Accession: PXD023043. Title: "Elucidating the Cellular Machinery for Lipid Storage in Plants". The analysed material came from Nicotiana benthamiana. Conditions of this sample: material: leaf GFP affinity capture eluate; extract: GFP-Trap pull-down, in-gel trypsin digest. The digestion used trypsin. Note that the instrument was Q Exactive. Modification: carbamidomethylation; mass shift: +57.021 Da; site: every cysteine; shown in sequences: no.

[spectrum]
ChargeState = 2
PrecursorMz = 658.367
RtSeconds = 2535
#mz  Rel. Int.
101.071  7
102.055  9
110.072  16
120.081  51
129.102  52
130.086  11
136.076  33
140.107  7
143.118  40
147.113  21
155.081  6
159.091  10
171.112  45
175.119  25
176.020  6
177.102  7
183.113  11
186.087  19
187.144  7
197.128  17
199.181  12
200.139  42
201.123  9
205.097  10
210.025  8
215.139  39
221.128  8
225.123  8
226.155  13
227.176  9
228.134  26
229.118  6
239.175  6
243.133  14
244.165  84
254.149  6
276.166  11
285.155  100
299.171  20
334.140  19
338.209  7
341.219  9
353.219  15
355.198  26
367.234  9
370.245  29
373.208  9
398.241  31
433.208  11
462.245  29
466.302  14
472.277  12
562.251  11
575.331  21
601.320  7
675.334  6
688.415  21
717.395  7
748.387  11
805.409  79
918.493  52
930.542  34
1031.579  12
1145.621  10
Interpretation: VANLIGFEVEPK (prob. 99%)
Mods: none | Chemical formula: C61H98N14O18 | Theoretical neutral mass: 1314.7184 Da | Bond coverage: 10 of 11 | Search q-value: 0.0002 | Precursor neutral mass: 1314.719 Da | Stretches of unproven order: V1-A2
Peaks accounted for: 102.055 [imm. E], 120.081 [imm. F], 129.102 [y1-H2O+], 130.086 [y1-NH3+], 143.118 [a2+], 147.113 [y1+], 171.112 [b2+], 177.102 [int GF-CO], 186.087 [int AN], 199.181 [int LI-CO], 200.139 [int NL-CO], 201.123 [int EV-CO], 205.097 [int GF], 226.155 [y2-H2O+], 227.176 [int LI], 228.134 [int NL], 229.118 [int EV], 244.165 [y2+], 285.155 [b3+], 299.171 [int ANL], 334.140 [int GFE], 341.219 [int NLI], 355.198 [y3-H2O+], 370.245 [a4+], 373.208 [y3+], 398.241 [b4+], 433.208 [int GFEV], 472.277 [y4+], 601.320 [y5+], 748.387 [y6+], 805.409 [y7+], 918.493 [y8+], 1031.579 [y9+], 1145.621 [y10+]